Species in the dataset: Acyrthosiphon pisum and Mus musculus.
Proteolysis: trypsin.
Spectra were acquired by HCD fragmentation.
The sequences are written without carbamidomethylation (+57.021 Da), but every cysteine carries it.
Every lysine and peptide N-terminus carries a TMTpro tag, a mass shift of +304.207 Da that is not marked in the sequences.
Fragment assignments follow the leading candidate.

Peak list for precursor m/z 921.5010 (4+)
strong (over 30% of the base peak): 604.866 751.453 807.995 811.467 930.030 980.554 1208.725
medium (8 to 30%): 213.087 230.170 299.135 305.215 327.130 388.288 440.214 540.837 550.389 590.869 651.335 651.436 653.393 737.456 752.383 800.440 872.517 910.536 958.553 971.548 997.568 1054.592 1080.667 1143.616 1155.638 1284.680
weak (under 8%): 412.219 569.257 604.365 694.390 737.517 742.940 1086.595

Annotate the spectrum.
m/z 550.39: y2 +KV
m/z 651.44: y3 +T
m/z 811.47: y4 +C
m/z 910.54: y5 +V
m/z 997.57: y6 +S
m/z 1054.59: y7 +G
m/z 1155.64: y8 +T
m/z 1284.68: y9 +E
m/z 737.52: b1 +K
m/z 1080.67: b4 +TQN
m/z 540.84: b4^2
m/z 1208.73: b5 +Q
m/z 604.87: b5^2
m/z 653.39: b6^2 +P
m/z 751.45: b8^2 +PV
m/z 808.00: b9^2 +L
m/z 872.52: b10^2 +E
m/z 930.03: b11^2 +D
m/z 980.55: b12^2 +T
m/z 1086.60: b14^2 +PD
m/z 1143.62: b15^2 +N
m/z 742.94: b8-NH3^2
m/z 971.55: b12-H2O^2
m/z 213.09: int PD
m/z 327.13: int PDN
m/z 440.21: int PDNI
m/z 569.26: int PDNIE
m/z 651.34: int PPVLED
m/z 694.39: int CTK
m/z 305.22: cleaved tag

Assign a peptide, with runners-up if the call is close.
KTQNQPPVLEDTPDNIETGSVCTKV - secure

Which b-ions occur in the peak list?
b1, b4, b5, b6, b8, b9, b10, b11, b12, b14 and b15.

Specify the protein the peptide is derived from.
Solute carrier family 23 member 1 (Slc23a1, Q9Z2J0, Mus musculus), residues 581 to 605.